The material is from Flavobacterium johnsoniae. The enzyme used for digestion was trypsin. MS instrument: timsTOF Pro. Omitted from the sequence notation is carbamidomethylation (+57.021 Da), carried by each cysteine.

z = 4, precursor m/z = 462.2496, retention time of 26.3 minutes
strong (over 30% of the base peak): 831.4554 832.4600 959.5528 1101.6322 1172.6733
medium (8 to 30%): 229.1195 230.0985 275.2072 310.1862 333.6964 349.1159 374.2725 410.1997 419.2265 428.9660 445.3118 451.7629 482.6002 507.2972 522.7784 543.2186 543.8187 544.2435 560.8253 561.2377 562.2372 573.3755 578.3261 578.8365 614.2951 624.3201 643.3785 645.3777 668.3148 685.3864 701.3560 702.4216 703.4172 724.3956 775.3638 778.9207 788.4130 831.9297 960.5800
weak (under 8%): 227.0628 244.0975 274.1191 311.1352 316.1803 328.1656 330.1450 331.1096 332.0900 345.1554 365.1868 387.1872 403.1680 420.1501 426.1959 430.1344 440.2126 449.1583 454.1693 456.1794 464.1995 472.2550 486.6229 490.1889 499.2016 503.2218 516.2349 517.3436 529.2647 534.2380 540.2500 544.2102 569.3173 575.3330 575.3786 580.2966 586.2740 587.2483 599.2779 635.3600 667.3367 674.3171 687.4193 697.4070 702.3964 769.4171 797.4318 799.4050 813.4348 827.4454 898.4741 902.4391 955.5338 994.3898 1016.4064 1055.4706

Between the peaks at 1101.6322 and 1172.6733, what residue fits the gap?
The match is alanine (A): gap 71.0411, residue mass 71.0371.

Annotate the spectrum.
275.2072 y2 | 374.2725 y3 | 387.1872 internal KEE | 403.1680 internal ECL | 445.3118 y4 | 482.6002 y14^3+ | 543.2186 b5-18 | 561.2377 b5 | 573.3755 y6 | 578.3261 y12-17^2+ | 643.3785 y13^2+ | 674.3171 b6 | 685.3864 y7-17 | 702.4216 y7 | 778.9207 y15-18^2+ | 813.4348 y8-18 | 831.4554 y8 | 832.4600 y8 isotope | 959.5528 y9 | 1101.6322 y11 | 1172.6733 y12

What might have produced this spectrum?
1) LASECLAAAKEEGAAVKK - 99%

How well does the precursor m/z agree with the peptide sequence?
Error +1.5 ppm vs. calculated m/z 462.2489.

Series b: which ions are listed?
b5 and b6.

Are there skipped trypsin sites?
Cleavage was missed after K10 and K17, for a total of 2.